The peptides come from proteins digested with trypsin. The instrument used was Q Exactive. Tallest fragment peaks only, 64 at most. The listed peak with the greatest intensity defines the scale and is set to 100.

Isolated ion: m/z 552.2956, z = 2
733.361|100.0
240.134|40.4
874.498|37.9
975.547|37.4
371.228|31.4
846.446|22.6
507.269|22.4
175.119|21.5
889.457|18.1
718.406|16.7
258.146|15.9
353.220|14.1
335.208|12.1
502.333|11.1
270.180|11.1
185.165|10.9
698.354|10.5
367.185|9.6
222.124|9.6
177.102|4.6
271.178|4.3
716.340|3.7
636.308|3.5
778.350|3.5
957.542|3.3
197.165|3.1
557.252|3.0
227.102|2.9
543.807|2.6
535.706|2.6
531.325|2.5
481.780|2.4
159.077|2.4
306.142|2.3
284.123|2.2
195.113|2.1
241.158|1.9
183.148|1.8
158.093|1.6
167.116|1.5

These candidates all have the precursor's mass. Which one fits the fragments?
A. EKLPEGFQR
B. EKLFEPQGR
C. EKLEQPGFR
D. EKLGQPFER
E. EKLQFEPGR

Best fit: A

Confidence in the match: 99%
Labelled peaks: y1-17 158.09 | y1 175.12 | internal PE 227.10 | b2-18 240.13 | b2 258.15 | internal PEG 284.12 | b3-18 353.22 | y6^2+ 367.19 | b3 371.23 | y4 507.27 | y5 636.31 | y6-17 716.34 | y6 733.36 | y7 846.45
Probable co-eluting peptide: KTGVTDTILR (2+), giving y4 502.33 | y6 718.41 | y8 874.50 | y9 975.55